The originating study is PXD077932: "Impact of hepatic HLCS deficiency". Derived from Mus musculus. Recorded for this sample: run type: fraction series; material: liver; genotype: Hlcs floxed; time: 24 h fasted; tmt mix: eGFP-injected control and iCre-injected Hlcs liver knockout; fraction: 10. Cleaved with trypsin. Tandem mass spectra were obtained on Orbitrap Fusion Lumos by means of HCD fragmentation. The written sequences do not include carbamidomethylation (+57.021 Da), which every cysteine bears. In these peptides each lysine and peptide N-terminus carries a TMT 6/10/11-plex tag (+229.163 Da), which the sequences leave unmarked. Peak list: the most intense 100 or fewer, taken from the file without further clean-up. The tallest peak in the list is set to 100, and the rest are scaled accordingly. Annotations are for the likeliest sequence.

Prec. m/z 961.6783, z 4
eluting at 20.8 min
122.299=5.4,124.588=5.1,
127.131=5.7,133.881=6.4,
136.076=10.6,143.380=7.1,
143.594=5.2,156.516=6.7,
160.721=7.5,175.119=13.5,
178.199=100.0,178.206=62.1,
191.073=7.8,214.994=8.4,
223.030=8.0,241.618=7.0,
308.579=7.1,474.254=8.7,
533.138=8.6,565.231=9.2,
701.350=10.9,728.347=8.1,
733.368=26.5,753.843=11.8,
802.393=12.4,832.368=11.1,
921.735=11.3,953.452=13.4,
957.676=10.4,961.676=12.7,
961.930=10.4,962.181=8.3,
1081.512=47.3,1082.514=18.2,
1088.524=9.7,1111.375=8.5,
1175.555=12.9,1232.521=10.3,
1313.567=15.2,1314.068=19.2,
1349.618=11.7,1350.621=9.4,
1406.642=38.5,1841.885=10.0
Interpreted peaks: reporter 127.131, Y immonium 136.076, y1 175.119, y6 701.350, b5 733.368, b13++ 753.843, y7 802.393, b23+++ 832.368, y28+++ 921.735, b7 953.452, prec++++ 961.676, prec++++ isotope 961.930, prec++++ 2nd isotope 962.181, b8 1081.512, b8 isotope 1082.514, y10 1088.524, y11 1175.555, y27++ 1313.567, y27++ isotope 1314.068, y13 1349.618, y13 isotope 1350.621, y14 1406.642
Ranked matches:
1) SSQSNYGQHGSGSSQSSGYGQHGSSSGQTTGFGQHR, probability 90%
Calculated monoisotopic mass: 3842.6816 Da | Precursor mass error: +0.6 ppm | Explained intensity: 52% | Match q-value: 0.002 | From protein: Filaggrin-2 (FLG2, Q5D862) | Location: 994-1029 | Taxon: Homo sapiens | Precursor neutral mass: 3842.684 Da | Order taken from the database: S1-N5, Y6-G7, G10-S13, S14-H22, G27-T29, G31-H35